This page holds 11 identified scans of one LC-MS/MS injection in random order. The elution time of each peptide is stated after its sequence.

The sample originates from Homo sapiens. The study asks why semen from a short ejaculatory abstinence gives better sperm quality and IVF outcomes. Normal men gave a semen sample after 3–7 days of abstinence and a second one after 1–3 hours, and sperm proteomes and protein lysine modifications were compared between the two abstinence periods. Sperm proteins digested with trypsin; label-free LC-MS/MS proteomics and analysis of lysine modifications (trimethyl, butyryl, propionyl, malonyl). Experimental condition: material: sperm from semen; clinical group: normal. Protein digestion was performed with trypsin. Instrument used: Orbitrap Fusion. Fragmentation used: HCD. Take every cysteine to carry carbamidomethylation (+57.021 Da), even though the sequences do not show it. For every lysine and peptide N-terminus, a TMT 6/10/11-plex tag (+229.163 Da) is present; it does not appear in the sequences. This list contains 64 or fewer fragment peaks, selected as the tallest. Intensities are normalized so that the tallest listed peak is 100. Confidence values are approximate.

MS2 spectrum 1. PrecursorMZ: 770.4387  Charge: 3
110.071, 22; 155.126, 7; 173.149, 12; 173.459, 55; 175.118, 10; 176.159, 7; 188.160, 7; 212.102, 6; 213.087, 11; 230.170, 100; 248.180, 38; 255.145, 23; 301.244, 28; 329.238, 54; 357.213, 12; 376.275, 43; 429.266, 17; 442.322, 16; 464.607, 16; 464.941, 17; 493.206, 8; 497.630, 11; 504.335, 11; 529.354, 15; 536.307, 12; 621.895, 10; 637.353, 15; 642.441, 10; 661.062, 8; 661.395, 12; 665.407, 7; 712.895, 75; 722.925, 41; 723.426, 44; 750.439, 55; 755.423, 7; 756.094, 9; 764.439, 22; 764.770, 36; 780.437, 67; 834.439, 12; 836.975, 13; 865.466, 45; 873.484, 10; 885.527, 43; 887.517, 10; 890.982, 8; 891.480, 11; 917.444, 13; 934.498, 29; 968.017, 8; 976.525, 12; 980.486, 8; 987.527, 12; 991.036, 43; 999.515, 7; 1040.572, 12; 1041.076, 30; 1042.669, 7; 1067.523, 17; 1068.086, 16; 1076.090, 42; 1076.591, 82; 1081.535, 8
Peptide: VLSLQDKSDDLTCK
Probability: 0.99
Annotation: {"230.170": "cleaved tag", "301.244": "a1+", "329.238": "b1+", "376.275": "y1+", "442.322": "b2+", "529.354": "b3+", "536.307": "y2+", "621.895": "b7++", "637.353": "y3+", "642.441": "b4+", "665.407": "b8++", "712.895": "y8++", "722.925": "b9++", "723.426": "b9++ 13C", "750.439": "y4+", "764.439": "parent-H2O+++", "764.770": "parent-NH3+++", "780.437": "b10++", "834.439": "y10++", "836.975": "b11++", "865.466": "y5+", "885.527": "b6+", "890.982": "y11++", "891.480": "y11++ 13C", "934.498": "y12++", "980.486": "y6+", "991.036": "y13++", "1067.523": "y7+"}
RT: 24.7 min

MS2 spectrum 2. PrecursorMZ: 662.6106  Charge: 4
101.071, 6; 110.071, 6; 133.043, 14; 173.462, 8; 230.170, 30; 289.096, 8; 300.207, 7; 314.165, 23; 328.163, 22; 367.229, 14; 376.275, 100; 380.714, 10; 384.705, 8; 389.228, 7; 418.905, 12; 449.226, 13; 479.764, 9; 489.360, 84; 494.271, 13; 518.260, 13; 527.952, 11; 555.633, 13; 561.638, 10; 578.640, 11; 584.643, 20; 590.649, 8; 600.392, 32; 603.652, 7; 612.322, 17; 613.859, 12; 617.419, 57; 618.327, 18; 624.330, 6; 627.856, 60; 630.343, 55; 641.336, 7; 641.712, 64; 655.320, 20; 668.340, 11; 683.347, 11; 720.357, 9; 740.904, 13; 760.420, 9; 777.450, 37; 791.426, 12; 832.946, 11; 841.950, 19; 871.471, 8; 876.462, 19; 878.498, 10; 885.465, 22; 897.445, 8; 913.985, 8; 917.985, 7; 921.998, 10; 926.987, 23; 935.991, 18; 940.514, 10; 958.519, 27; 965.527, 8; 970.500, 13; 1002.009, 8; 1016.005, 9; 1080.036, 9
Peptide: CQHLEKPETTSTCQLK
Probability: 0.99
Annotation: {"101.071": "imm. Q", "110.071": "imm. H", "133.043": "imm. C(cam)", "230.170": "cleaved tag", "289.096": "CQ internal", "328.163": "b3++", "376.275": "y1+", "380.714": "y4-NH3++", "384.705": "b4++", "389.228": "y4++", "418.905": "b6+++", "449.226": "b5++", "489.360": "y2+", "494.271": "b8+++", "518.260": "b2+", "527.952": "b9+++", "561.638": "b10+++", "590.649": "b11+++", "600.392": "y3-NH3+", "617.419": "y3+", "624.330": "b12+++", "627.856": "b6++", "655.320": "b3+", "720.357": "b14+++", "740.904": "b8++", "760.420": "y4-NH3+", "777.450": "y4+", "791.426": "b9++", "832.946": "b10-H2O++", "841.950": "b10++", "876.462": "b11-H2O++", "878.498": "y5+", "885.465": "b11++", "897.445": "b5+", "926.987": "b12-H2O++", "935.991": "b12++", "940.514": "y12++", "965.527": "y6+", "1016.005": "b13++", "1080.036": "b14++"}
RT: 16.6 min

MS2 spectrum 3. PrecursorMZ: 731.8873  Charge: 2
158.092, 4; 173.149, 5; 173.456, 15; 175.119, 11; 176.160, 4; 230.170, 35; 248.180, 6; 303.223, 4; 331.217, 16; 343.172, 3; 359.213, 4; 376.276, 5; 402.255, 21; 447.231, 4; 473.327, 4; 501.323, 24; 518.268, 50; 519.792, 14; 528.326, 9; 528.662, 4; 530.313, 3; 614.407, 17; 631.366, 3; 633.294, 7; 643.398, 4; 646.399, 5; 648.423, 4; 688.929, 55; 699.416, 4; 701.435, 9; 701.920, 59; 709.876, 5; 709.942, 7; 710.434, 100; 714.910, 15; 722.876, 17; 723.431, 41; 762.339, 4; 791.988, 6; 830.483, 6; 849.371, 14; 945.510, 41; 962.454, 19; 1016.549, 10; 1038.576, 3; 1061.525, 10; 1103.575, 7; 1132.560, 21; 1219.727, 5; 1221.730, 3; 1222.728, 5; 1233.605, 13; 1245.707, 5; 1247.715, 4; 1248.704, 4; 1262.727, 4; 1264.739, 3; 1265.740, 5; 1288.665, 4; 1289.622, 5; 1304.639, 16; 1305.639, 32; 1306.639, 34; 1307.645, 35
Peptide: TAVLSEDASQGR
Probability: 0.99
Annotation: {"158.092": "y1-NH3+", "175.119": "y1+", "230.170": "cleaved tag", "303.223": "a1+", "331.217": "b1+", "343.172": "y3-NH3+", "402.255": "b2+", "447.231": "y4+", "473.327": "a3+", "501.323": "b3+", "518.268": "y5+", "614.407": "b4+", "633.294": "y6+", "701.435": "b5+", "762.339": "y7+", "830.483": "b6+", "849.371": "y8+", "945.510": "b7+", "962.454": "y9+", "1016.549": "b8+", "1061.525": "y10+", "1103.575": "b9+", "1132.560": "y11+", "1288.665": "b11+"}
RT: 16.3 min

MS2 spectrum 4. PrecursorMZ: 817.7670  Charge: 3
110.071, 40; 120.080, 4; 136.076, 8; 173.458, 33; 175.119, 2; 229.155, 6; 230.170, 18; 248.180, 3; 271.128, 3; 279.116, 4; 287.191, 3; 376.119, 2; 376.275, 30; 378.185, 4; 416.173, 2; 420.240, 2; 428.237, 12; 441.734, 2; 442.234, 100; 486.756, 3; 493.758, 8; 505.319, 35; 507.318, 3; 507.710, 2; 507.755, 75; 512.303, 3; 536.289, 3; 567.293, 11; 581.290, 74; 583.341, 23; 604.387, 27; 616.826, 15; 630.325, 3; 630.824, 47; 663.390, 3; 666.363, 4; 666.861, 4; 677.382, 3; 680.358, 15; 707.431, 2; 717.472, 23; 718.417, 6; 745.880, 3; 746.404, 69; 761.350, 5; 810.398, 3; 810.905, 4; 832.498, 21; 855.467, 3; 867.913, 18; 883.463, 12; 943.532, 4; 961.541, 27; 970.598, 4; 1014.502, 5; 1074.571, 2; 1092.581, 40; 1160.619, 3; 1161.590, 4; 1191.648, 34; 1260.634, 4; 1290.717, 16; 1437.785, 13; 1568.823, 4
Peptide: GPGAAYHMFVVMEDLVEK
Probability: 0.99
Annotation: {"110.071": "imm. H", "120.080": "imm. F", "136.076": "imm. Y", "230.170": "cleaved tag", "279.116": "MF internal", "287.191": "b1+", "376.119": "MED internal", "376.275": "y1+", "378.185": "MFV internal", "416.173": "HMF internal", "442.234": "b7++", "505.319": "y2+", "507.755": "b8++", "512.303": "b4+", "581.290": "b9++", "583.341": "b5+", "604.387": "y3+", "630.824": "b10++", "680.358": "b11++", "717.472": "y4+", "745.880": "b12++", "746.404": "b6+", "810.398": "b13++", "810.905": "b13++ 13C", "832.498": "y5+", "855.467": "a7+", "867.913": "b14++", "883.463": "b7+", "943.532": "y6-H2O+", "961.541": "y6+", "1014.502": "b8+", "1074.571": "y7-H2O+", "1092.581": "y7+", "1191.648": "y8+", "1260.634": "b10+", "1290.717": "y9+", "1437.785": "y10+", "1568.823": "y11+"}
RT: 35.8 min

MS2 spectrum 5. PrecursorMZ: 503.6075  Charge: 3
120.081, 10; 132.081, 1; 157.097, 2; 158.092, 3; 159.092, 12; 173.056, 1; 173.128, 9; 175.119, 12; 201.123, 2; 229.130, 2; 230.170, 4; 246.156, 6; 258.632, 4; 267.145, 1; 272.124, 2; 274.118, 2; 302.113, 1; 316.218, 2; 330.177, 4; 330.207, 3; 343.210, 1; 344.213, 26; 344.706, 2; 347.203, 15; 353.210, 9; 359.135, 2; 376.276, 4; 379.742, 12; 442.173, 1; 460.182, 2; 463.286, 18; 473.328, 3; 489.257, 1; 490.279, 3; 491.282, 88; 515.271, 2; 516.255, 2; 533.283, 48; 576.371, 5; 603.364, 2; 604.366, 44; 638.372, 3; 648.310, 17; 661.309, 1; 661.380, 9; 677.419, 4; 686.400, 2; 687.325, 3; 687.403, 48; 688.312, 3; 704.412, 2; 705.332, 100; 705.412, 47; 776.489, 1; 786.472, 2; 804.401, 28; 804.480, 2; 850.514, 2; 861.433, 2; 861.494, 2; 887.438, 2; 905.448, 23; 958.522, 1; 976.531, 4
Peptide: NFLTVGDWTAR
Probability: 0.99
Annotation: {"120.081": "imm. F", "157.097": "VG internal", "158.092": "y1-NH3+", "159.092": "imm. W", "173.056": "GD internal", "173.128": "TV-CO internal", "175.119": "y1+", "201.123": "TV internal", "229.130": "y2-NH3+", "230.170": "cleaved tag", "246.156": "y2+", "258.632": "y4-NH3++", "267.145": "y4++", "272.124": "VGD internal", "274.118": "DW-CO internal", "302.113": "DW internal", "316.218": "a1+", "330.177": "y3-NH3+", "344.213": "b1+", "347.203": "y3+", "359.135": "GDW internal", "460.182": "GDWT internal", "463.286": "a2+", "491.282": "b2+", "515.271": "y4-H2O+", "516.255": "y4-NH3+", "533.283": "y4+", "576.371": "a3+", "604.366": "b3+", "648.310": "y5+", "677.419": "a4+", "687.325": "y6-H2O+", "687.403": "b4-H2O+", "705.332": "y6+", "705.412": "b4+", "776.489": "a5+", "786.472": "b5-H2O+", "804.401": "y7+", "804.480": "b5+", "887.438": "y8-H2O+", "905.448": "y8+", "958.522": "b7-H2O+", "976.531": "b7+"}
RT: 30.9 min

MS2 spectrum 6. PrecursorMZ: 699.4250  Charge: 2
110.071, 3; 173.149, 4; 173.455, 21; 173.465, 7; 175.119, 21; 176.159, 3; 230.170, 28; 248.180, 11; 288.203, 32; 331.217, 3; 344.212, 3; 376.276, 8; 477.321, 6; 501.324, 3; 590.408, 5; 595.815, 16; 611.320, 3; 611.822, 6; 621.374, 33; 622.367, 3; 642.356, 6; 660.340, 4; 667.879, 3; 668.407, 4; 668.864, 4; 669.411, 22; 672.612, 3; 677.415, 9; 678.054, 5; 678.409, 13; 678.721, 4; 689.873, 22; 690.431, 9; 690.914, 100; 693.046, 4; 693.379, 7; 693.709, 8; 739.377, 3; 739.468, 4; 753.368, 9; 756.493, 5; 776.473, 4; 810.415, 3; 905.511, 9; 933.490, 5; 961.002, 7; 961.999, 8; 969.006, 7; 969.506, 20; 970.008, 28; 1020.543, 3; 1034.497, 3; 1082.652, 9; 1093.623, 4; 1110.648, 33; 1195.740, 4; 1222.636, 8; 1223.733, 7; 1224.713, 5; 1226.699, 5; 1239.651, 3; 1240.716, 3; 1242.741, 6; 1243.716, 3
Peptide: TGLVRPQELR
Probability: 0.98
Annotation: {"175.119": "y1+", "230.170": "cleaved tag", "288.203": "y2+", "331.217": "b1+", "501.324": "b3+", "642.356": "y5+", "690.914": "parent-NH3++", "739.468": "b5-NH3+", "756.493": "b5+", "1082.652": "a8+", "1093.623": "b8-NH3+", "1110.648": "b8+", "1195.740": "a9+", "1223.733": "b9+"}
RT: 17.0 min

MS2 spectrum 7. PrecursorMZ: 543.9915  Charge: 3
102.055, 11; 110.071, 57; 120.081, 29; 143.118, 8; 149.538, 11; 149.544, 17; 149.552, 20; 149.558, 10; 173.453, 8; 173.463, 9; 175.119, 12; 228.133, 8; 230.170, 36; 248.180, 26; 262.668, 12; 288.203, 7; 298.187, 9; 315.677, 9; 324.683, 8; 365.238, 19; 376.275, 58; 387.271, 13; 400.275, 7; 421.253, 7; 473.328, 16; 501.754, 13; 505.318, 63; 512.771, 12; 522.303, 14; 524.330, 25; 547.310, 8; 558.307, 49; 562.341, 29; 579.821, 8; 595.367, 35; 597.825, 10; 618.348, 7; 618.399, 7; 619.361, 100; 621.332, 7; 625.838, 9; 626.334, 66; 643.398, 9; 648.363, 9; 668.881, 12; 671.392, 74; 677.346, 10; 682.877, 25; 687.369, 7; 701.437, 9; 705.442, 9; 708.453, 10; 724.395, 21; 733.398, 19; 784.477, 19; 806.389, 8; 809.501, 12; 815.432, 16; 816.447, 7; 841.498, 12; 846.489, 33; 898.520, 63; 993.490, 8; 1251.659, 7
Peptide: AEQLIGGLGGEK
Probability: 0.99
Annotation: {"102.055": "imm. E", "228.133": "IGG internal", "230.170": "cleaved tag", "376.275": "y1+", "505.318": "y2+", "558.307": "b3+", "562.341": "y3+", "619.361": "y4+", "643.398": "a4+", "671.392": "b4+", "784.477": "b5+", "841.498": "b6+", "846.489": "y7+", "898.520": "b7+"}
RT: 26.0 min

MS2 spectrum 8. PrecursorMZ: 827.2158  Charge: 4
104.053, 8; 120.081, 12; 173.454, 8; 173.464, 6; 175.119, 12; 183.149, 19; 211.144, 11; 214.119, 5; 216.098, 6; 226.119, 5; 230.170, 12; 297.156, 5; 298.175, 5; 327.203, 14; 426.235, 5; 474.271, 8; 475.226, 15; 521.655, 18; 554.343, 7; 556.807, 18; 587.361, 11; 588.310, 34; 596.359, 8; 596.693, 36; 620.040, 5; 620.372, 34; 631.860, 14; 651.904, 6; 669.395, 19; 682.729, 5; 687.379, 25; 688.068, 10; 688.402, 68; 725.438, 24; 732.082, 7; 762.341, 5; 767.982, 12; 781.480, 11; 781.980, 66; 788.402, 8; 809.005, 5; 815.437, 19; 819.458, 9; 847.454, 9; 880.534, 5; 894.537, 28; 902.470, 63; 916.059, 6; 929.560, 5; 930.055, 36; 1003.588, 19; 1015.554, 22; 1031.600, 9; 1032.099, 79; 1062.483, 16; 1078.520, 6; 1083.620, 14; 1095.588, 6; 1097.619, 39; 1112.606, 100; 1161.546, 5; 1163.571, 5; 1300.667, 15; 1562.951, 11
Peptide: NKDKEFIPQAFGMPLSQVIANDR
Probability: 0.99
Annotation: {"104.053": "imm. M", "120.081": "imm. F", "175.119": "y1+", "183.149": "IP-CO internal", "211.144": "IP internal", "216.098": "SQ internal", "226.119": "PQ internal", "230.170": "cleaved tag", "297.156": "PQA internal", "298.175": "PLS internal", "426.235": "PLSQ internal", "475.226": "y4+", "521.655": "b7+++", "556.807": "y10++", "588.310": "y5+", "596.693": "b9+++", "620.372": "b10+++", "651.904": "b5++", "669.395": "b11+++", "687.379": "y6+", "688.402": "b12+++", "725.438": "b6++", "732.082": "b13+++", "781.980": "b7++", "815.437": "y7+", "894.537": "b9++", "902.470": "y8+", "930.055": "b10++", "1003.588": "b11++", "1015.554": "y9+", "1032.099": "b12++", "1095.588": "y10-NH3+", "1097.619": "b13++", "1112.606": "y10+", "1300.667": "y12+", "1562.951": "b7+"}
RT: 31.1 min

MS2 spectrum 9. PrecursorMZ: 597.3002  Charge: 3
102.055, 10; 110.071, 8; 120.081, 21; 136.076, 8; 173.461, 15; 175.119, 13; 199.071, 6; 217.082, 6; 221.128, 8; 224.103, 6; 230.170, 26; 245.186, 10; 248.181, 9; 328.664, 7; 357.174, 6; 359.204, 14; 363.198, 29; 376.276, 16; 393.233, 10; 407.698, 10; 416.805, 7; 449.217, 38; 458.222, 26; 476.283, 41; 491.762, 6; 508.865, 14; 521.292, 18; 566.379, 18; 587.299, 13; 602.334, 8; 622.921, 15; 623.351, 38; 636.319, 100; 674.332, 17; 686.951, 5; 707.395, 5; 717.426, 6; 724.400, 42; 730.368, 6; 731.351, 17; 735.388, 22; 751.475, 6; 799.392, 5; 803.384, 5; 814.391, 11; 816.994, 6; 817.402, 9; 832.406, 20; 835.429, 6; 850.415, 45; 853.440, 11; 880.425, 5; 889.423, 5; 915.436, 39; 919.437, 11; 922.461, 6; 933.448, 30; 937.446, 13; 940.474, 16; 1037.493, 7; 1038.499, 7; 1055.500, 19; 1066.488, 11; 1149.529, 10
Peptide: YQDVDSETFISTR
Probability: 0.99
Annotation: {"102.055": "imm. E", "120.081": "imm. F", "136.076": "imm. Y", "175.119": "y1+", "199.071": "SE-H2O internal", "217.082": "SE internal", "230.170": "cleaved tag", "363.198": "y3+", "393.233": "b1+", "476.283": "y4+", "521.292": "b2+", "623.351": "y5+", "636.319": "b3+", "707.395": "a4+", "724.400": "y6+", "735.388": "b4+", "832.406": "b5-H2O+", "835.429": "y7-H2O+", "850.415": "b5+", "853.440": "y7+", "919.437": "b6-H2O+", "922.461": "y8-H2O+", "937.446": "b6+", "940.474": "y8+", "1037.493": "y9-H2O+", "1038.499": "a7+", "1055.500": "y9+", "1066.488": "b7+", "1149.529": "b8-H2O+"}
RT: 23.6 min

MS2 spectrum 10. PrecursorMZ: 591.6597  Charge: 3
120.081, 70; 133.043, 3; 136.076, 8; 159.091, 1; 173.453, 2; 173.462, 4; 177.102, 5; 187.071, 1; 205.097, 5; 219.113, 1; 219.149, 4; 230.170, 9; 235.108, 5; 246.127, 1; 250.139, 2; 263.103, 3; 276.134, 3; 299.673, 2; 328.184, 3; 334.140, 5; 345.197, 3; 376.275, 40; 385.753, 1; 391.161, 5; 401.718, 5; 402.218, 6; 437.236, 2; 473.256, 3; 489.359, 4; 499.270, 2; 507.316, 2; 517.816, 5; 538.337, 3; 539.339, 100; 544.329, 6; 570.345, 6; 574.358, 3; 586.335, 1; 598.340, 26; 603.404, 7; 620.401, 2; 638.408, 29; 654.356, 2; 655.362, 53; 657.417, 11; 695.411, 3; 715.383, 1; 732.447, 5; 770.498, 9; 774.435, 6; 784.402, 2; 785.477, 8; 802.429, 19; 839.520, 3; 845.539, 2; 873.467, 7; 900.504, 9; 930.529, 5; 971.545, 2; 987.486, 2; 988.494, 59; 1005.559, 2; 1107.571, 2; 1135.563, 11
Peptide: DGPVGFADFVYK
Probability: 0.99
Annotation: {"120.081": "imm. F", "136.076": "imm. Y", "177.102": "GF-CO internal", "187.071": "AD internal", "205.097": "GF internal", "219.113": "FA internal", "230.170": "cleaved tag", "235.108": "DF-CO internal", "263.103": "DF internal", "276.134": "GFA internal", "334.140": "FAD internal", "345.197": "b1+", "376.275": "y1+", "391.161": "GFAD internal", "402.218": "b2+", "499.270": "b3+", "539.339": "y2+", "570.345": "a4+", "598.340": "b4+", "620.401": "y3-H2O+", "638.408": "y3+", "655.362": "b5+", "774.435": "a6+", "785.477": "y4+", "802.429": "b6+", "873.467": "b7+", "900.504": "y5+", "971.545": "y6+", "988.494": "b8+", "1107.571": "a9+", "1135.563": "b9+"}
RT: 32.5 min

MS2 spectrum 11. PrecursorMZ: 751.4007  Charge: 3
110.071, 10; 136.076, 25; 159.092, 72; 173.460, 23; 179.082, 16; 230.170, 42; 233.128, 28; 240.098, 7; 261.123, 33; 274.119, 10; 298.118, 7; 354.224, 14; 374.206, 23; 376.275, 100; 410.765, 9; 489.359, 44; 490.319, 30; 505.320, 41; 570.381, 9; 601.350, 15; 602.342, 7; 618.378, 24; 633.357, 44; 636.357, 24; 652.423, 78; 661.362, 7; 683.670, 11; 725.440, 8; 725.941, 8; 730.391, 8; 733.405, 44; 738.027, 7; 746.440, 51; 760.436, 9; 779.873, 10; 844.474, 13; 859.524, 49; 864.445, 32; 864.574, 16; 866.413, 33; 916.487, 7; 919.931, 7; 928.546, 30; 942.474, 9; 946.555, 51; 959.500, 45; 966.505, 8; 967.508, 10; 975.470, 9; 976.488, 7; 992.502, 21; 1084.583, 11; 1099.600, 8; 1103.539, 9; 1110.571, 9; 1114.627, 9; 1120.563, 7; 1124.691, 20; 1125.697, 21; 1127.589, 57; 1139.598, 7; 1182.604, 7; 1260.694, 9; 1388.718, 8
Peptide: FQQILSWQQMDQNK
Probability: 0.99
Annotation: {"159.092": "imm. W", "230.170": "cleaved tag", "274.119": "SW internal", "376.275": "y1+", "490.319": "y2+", "601.350": "y3-NH3+", "618.378": "y3+", "633.357": "b3+", "733.405": "y4+", "746.440": "b4+", "859.524": "b5+", "864.445": "y5+", "928.546": "b6-H2O+", "946.555": "b6+", "975.470": "y6-NH3+", "992.502": "y6+", "1103.539": "y7-NH3+", "1114.627": "b7-H2O+", "1120.563": "y7+", "1260.694": "b8+"}
RT: 32.4 min